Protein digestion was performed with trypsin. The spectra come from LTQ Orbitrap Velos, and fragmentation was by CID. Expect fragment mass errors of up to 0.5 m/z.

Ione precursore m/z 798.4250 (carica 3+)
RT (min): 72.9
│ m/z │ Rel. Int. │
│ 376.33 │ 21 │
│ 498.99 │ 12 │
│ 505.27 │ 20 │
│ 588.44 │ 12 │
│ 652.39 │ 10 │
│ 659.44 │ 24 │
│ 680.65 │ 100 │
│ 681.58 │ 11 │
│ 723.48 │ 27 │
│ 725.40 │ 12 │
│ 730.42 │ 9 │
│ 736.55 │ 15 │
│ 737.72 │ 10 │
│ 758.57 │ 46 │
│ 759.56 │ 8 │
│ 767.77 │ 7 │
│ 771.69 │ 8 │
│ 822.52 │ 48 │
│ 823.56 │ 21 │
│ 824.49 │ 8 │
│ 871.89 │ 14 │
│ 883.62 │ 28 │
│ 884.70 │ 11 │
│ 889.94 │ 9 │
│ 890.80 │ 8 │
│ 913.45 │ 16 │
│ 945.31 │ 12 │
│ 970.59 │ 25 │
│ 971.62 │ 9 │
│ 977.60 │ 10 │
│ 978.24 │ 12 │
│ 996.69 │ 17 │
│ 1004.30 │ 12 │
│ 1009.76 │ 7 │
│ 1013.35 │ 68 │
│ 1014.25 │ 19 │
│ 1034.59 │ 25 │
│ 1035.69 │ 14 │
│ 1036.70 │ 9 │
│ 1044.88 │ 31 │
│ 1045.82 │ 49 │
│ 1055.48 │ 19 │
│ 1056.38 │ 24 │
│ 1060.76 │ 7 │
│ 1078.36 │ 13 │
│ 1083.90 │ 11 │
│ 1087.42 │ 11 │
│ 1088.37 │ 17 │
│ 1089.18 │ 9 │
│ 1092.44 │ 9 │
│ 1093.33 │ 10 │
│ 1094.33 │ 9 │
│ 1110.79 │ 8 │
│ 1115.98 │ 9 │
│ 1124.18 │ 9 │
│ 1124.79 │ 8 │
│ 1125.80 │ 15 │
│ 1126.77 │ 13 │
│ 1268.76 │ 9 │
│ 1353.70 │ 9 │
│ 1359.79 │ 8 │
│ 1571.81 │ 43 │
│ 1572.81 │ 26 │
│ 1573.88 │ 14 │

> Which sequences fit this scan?
[iTRAQ8plex]-AEM[Oxidation]AVPDFSELFK[iTRAQ8plex]ER [very high]

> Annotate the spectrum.
m/z 680.65: y8 2+
m/z 1045.82: b13 2+
m/z 822.52: b5
m/z 1571.81: y10
m/z 883.62: y4
m/z 723.48: b4
m/z 1572.81: y10 iso1
m/z 1034.59: b7
m/z 376.33: b1
m/z 823.56: b5 iso1
m/z 505.27: b2
m/z 996.69: y5
m/z 1125.80: y6
m/z 736.55: y3
m/z 871.89: y12 2+
m/z 1035.69: b7 iso1
m/z 1126.77: y6 iso1
m/z 498.99: y5 2+
m/z 945.31: y13 2+
m/z 884.70: y4 iso1
m/z 652.39: b3
m/z 1268.76: b9
m/z 1359.79: y8
m/z 1009.76: y14 2+

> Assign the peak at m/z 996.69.
For m/z 996.69, the assignment is y5: the last 5 residues (LFKER), charge 1+.